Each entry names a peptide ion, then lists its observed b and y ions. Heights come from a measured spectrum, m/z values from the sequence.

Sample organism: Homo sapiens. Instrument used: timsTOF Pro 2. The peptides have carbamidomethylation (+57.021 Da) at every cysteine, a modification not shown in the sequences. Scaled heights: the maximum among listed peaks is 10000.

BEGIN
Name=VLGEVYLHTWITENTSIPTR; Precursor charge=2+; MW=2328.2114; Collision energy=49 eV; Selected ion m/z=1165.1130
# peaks
- 573.336[3794] <y5>
- 774.440[6895] <b7>
- 788.426[3794] <y7>
- 911.499[10000] <b8>
- 1131.600[3447] <y10>
END

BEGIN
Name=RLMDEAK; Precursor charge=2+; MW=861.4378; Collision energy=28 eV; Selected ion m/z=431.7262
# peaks
- 218.150[3789] <y2>
- 270.192[2981] <b2>
- 347.193[2546] <y3>
- 401.233[3416] <b3>
- 516.260[10000] <b4>
- 593.260[683] <y5>
- 645.302[9565] <b5>
- 706.344[745] <y6>
- 716.340[4844] <b6>
END

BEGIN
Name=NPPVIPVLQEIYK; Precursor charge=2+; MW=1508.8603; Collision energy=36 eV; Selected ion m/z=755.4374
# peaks
- 212.103[7041] <b2>
- 309.156[3264] <b3>
- 310.176[5205] <y2>
- 408.224[2347] <b4>
- 521.308[10000] <b5>
- 552.303[2449] <y4>
- 680.361[4795] <y5>
- 717.429[4695] <b7>
- 793.445[3774] <y6>
- 830.513[3367] <b8>
- 892.514[4795] <y7>
- 989.567[9492] <y8>
- 1102.651[1122] <y9>
- 1201.719[2142] <y10>
- 1298.772[2347] <y11>
END

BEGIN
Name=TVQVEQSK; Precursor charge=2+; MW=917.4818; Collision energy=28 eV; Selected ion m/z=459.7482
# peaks
- 234.145[794] <y2>
- 329.182[1986] <b3>
- 362.203[3320] <y3>
- 491.246[4368] <y4>
- 590.314[5596] <y5>
- 718.373[10000] <y6>
- 817.441[722] <y7>
END

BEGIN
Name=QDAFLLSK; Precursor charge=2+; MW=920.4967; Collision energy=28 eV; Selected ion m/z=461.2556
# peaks
- 234.145[6274] <y2>
- 244.093[1406] <b2>
- 315.130[1674] <b3>
- 347.229[10000] <y3>
- 460.313[8936] <y4>
- 462.198[1216] <b4>
- 575.282[950] <b5>
- 607.381[5625] <y5>
- 678.419[4106] <y6>
- 775.398[912] <b7>
- 793.445[3081] <y7>
END